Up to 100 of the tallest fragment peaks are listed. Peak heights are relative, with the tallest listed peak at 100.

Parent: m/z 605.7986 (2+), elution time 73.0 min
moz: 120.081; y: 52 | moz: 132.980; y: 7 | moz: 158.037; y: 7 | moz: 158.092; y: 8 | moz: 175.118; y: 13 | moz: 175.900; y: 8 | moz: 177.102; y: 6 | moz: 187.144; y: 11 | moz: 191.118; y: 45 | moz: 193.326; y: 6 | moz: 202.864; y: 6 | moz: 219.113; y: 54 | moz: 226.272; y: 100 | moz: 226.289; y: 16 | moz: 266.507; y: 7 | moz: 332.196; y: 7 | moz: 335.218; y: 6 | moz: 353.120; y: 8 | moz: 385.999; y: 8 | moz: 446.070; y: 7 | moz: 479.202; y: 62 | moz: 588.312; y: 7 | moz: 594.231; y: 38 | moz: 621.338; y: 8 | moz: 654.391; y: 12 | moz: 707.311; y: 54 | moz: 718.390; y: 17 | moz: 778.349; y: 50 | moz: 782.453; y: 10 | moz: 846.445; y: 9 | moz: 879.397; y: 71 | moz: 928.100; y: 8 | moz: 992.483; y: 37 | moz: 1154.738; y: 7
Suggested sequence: AFLTALDGSC[Carbamidomethyl]R
Confidence: 0.99
PTMs: carbamidomethylation on C10; Monoisotopic mass: 1209.5812 Da; Precursor mass error: +1.2 ppm; Explained intensity: 64%; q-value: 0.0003; From protein: Porphobilinogen deaminase, chloroplastic (CHLRE_16g663900v5, A8JFB1); Organism: Chlamydomonas reinhardtii
What each peak is:
mz,ion
120.081,immonium F
158.092,y1-NH3
175.118,y1
191.118,a2
219.113,b2
332.196,b3
479.202,y4
594.231,y5
707.311,y6
778.349,y7
879.397,y8
992.483,y9

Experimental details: The study's record names Synechocystis sp. PCC 6803 and Chlamydomonas reinhardtii. The sample: extract: co-immunoprecipitation eluate, in-gel trypsin digest. Proteins were cut into peptides with trypsin. Fragmentation: HCD.